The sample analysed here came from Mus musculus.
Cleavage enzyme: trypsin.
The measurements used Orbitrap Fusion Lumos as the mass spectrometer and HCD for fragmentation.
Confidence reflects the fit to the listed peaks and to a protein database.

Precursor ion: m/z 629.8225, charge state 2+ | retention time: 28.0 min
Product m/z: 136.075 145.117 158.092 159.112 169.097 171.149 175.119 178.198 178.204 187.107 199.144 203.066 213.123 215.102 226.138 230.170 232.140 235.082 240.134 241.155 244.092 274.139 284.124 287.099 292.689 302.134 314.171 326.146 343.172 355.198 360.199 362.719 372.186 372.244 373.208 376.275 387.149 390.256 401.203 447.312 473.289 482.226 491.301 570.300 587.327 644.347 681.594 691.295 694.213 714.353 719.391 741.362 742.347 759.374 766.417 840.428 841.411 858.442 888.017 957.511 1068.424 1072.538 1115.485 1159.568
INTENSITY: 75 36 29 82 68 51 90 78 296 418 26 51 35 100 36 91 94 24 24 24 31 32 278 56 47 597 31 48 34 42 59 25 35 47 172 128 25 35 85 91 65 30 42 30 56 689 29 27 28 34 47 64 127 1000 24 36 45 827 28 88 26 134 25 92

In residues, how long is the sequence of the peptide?
Residues: 12.

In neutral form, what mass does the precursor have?
That works out to 1257.630 Da: (m/z − 1.00728) × 2.

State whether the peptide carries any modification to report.
No reportable modification.

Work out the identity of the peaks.
175.119: y1 +R, 232.140: y2 +G, 360.199: y3 +Q, 587.327: y5 +NI, 644.347: y6 +G, 759.374: y7 +D, 858.442: y8 +V, 957.511: y9 +V, 1072.538: y10 +D, 1159.568: y11 +S, 187.107: b2 +VS, 302.134: b3 +D, 401.203: b4 +V, 158.092: y1-17, 343.172: y3-17, 570.300: y5-17, 741.362: y7-18, 742.347: y7-17, 840.428: y8-18, 841.411: y8-17, 169.097: b2-18, 284.124: b3-18, 159.112: a2, 274.139: a3, 373.208: a4, 171.149: int. VV-28, 199.144: int. VV, 203.066: int. SD, 215.102: int. DV, 287.099: int. DGN, 314.171: int. DVV

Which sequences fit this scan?
VSDVVDGNIQGR
Match confidence: 99%

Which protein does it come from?
Gasdermin-D (Gsdmd, Q9D8T2), residues 83 to 94.

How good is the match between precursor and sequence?
That is an error of -0.7 ppm, since the calculated m/z is 629.8229.

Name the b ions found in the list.
b2, b3 and b4.